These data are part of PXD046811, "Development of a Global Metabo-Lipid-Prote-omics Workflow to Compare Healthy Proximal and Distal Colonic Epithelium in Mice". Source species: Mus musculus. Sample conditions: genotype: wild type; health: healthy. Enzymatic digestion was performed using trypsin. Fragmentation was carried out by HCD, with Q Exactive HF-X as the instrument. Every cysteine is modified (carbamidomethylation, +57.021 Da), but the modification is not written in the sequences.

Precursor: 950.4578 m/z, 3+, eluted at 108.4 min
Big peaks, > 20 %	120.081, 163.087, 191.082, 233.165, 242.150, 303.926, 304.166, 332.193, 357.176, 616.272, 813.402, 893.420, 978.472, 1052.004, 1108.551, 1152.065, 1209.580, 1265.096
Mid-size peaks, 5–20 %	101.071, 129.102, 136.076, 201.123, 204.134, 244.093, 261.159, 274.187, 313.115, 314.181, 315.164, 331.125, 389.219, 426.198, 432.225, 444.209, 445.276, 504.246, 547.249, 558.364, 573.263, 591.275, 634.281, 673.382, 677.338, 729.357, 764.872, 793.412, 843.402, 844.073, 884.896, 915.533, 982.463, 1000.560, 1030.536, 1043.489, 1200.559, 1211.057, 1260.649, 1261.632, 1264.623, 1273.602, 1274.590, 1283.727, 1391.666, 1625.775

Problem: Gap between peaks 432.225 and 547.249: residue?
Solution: It works out to 115.024, which fits aspartate (D) (residue mass 115.027).

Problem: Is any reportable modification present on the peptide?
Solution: Yes, specifically carbamylation on the N-terminus.

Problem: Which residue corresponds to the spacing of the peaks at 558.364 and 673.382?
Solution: The spacing comes out at 115.018. That corresponds to aspartate (D), residue mass 115.027.

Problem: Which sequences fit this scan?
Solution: (carb)-FIQDSIFGLCPHMTEDNKDLIQGK
Est. probability: 0.90
Not ruled out: none in contention

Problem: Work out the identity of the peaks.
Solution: y18 2+ = 1052.004 | b1 = 191.082 | y17 2+ = 978.472 | a1 = 163.087 | y21 2+ = 1209.580 | y14 2+ = 813.402 | y20 2+ = 1152.065 | b2 = 304.166 | imm F = 120.081 | int IQD = 357.176 | y3 = 332.193 | int IF-CO = 233.165 | y22-NH3 2+ = 1265.096 | y15 2+ = 893.420 | y19 2+ = 1108.551 | int IQ = 242.150 | b5-H2O = 616.272 | int QD = 244.093 | int QDS-H2O = 313.115 | y13 2+ = 764.872 | y22 2+ = 1273.602 | int IF = 261.159 | b6-H2O = 729.357 | y14 = 1625.775 | b4 = 547.249 | y8 = 915.533 | imm Q = 101.071 | b5 = 634.281 | y5 = 558.364 | y18-NH3 2+ = 1043.489 | y3-NH3 = 315.164 | y22-H2O 2+ = 1264.623 | b3 = 432.225 | y1-H2O = 129.102 | y4 = 445.276 | y11 = 1260.649 | int QDS = 331.125 | y3-H2O = 314.181 | y12 = 1391.666 | y2 = 204.134 | int IQDS = 444.209 | y6 = 673.382 | y15-NH3 2+ = 884.896 | int SI = 201.123 | y9 = 1030.536 | y21-H2O 2+ = 1200.559

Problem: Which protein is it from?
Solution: Protein disulfide-isomerase A3 (Pdia3, P27773), residues 235 to 258.

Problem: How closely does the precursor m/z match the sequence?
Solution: The error is -0.3 ppm, given a calculated m/z of 950.4581.